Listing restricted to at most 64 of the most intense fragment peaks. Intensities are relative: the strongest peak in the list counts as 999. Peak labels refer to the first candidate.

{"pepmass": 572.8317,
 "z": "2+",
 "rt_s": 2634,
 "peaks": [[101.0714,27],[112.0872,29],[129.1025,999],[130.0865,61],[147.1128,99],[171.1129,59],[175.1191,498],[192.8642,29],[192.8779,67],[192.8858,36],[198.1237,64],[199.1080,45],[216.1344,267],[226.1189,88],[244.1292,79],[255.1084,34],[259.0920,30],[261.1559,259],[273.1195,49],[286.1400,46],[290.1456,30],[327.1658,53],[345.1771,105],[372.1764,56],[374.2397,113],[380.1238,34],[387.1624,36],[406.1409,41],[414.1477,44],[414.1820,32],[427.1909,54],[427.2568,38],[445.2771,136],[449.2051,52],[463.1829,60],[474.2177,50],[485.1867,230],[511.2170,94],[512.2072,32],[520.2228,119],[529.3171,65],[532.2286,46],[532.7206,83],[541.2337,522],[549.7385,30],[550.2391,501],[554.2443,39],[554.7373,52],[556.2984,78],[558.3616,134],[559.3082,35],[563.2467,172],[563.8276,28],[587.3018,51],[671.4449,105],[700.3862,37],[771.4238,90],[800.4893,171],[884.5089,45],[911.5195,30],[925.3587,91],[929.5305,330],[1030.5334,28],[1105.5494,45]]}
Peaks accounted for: 147.1128 [y1], 261.1559 [y2], 374.2397 [y3], 445.2771 [y4], 558.3616 [y5], 671.4449 [y6], 800.4893 [y7], 929.5305 [y8], 529.3171 [y9^2], 216.1344 [b2], 345.1771 [b3], 474.2177 [b4], 587.3018 [b5], 700.3862 [b6], 771.4238 [b7], 884.5089 [b8], 129.1025 [y1-H2O], 130.0865 [y1-NH3], 244.1292 [y2-NH3], 911.5195 [y8-H2O], 198.1237 [b2-H2O], 199.1080 [b2-NH3], 327.1658 [b3-H2O], 559.3082 [a5], 563.8276 [precursor-H2O^2], 372.1764 [internal EEI], 427.2568 [internal EILA]
Best match: SKEEILAINK 0.99
Mods: none; Molecular formula: C50H89N13O17; Monoisotopic mass: 1143.6499 Da; Intensity explained: 50%; Bonds covered: 9 of 9; Source protein: Cocaine esterase (CES2, O00748); Location: 296-305; Species: Homo sapiens; Measured neutral mass: 1143.649 Da

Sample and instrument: The sample was prepared from Homo sapiens. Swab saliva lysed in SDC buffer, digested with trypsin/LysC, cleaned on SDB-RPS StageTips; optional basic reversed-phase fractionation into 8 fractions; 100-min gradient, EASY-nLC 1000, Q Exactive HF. Experimental condition: material: saliva; clinical group: healthy; fraction: 2. Protein digestion was performed with trypsin. The fragments were produced by HCD.